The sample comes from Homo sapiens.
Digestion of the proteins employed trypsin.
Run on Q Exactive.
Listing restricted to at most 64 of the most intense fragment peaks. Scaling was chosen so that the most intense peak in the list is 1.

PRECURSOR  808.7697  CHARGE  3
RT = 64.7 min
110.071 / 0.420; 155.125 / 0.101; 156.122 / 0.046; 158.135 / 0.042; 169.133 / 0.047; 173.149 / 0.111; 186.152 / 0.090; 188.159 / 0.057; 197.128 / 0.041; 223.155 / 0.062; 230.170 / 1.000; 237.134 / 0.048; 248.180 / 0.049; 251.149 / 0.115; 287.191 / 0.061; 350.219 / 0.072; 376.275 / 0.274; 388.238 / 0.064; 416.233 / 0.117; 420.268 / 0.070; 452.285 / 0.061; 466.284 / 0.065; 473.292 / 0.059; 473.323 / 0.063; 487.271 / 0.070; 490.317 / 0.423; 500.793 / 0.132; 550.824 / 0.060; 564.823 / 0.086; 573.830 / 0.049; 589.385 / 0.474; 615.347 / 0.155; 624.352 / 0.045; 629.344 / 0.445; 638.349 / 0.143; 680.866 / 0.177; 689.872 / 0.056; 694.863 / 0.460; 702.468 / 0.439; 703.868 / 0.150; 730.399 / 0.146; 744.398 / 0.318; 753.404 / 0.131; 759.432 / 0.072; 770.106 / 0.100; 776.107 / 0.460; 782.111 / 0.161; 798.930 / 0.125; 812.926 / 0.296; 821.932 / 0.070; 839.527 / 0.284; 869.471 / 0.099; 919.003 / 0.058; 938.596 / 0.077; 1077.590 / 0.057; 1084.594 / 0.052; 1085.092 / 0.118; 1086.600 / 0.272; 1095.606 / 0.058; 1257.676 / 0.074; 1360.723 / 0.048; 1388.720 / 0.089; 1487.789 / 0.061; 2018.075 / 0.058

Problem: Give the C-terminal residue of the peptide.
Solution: That is lysine (K).

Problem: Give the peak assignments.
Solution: 376.275 is y1 +K(+229.16), 490.317 is y2 +N, 589.385 is y3 +V, 702.468 is y4 +L, 839.527 is y5 +H, 420.268 is y5++, 938.596 is y6 +V, 287.191 is b1 +(+229.16)-G, 416.233 is b2 +E, 487.271 is b3 +A, 466.284 is b5++ +SK(+229.16), 473.292 is y2-NH3, 500.793 is b6-H3PO4++, 564.823 is b7-H3PO4++, 1257.676 is b8-H3PO4, 629.344 is b8-H3PO4++, 1388.720 is b9-H3PO4, 694.863 is b9-H3PO4++, 1487.789 is b10-H3PO4, 744.398 is b10-H3PO4++, 812.926 is b11-H3PO4++, 869.471 is b12-H3PO4++, 919.003 is b13-H3PO4++, 388.238 is a2, 776.107 is prec-H3PO4+++, 223.155 is HL-CO internal, 237.134 is VH internal, 251.149 is HL internal, 350.219 is VHL internal, 110.071 is imm. H, 230.170 is intact tag

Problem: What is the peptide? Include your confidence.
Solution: (+229.16)-GEASK(+229.16)S(+79.97)QEMVHLVNK(+229.16)
Confidence: 0.90
Alternatives: (+229.16)-GEAS(+79.97)K(+229.16)SQEMVHLVNK(+229.16) (confidence 0.05)
These differ only in where the modification sits.

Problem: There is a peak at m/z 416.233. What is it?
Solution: The identity of the m/z 416.233 peak is b2: the first 2 residues (GE), charge 1+.

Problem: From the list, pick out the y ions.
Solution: y1, y2, y3, y4, y5 and y6.